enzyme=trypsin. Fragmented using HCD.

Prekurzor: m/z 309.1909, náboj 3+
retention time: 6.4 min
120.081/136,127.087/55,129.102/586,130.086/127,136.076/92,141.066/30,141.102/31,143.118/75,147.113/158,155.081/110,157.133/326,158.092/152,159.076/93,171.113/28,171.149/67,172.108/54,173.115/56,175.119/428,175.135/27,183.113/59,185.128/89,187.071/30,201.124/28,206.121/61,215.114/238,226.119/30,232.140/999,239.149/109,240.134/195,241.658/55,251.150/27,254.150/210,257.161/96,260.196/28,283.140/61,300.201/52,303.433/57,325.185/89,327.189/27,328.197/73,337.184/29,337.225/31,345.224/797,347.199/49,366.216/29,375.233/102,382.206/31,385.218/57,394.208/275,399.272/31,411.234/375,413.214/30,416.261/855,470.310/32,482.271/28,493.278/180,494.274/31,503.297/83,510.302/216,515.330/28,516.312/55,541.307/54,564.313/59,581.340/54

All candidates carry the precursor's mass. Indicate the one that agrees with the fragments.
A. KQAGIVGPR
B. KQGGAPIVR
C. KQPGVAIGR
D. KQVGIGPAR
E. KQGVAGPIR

C = KQPGVAIGR. Tally of matched b and y ions: 4 for A, 2 for B, 11 for C, 3 for D and 3 for E.

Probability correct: 0.99
Peak assignments: 120.081 is b2-18^2+, 127.087 is int(PG-28), 143.118 is int(VA-28), 155.081 is int(PG), 157.133 is int(AI-28), 158.092 is y1-17, 171.113 is int(VA), 173.115 is y3^2+, 175.119 is y1, 185.128 is int(AI), 206.121 is b4^2+, 215.114 is y2-17, 226.119 is int(QP), 232.140 is y2, 239.149 is b2-18, 240.134 is b2-17, 254.150 is int(PGV), 257.161 is b2, 283.140 is int(QPG), 325.185 is int(PGVA), 328.197 is y3-17, 337.184 is b3-17, 345.224 is y3, 382.206 is int(QPGV), 394.208 is b4-17, 411.234 is b4, 416.261 is y4, 493.278 is b5-17, 510.302 is b5, 515.330 is y5, 564.313 is b6-17, 581.340 is b6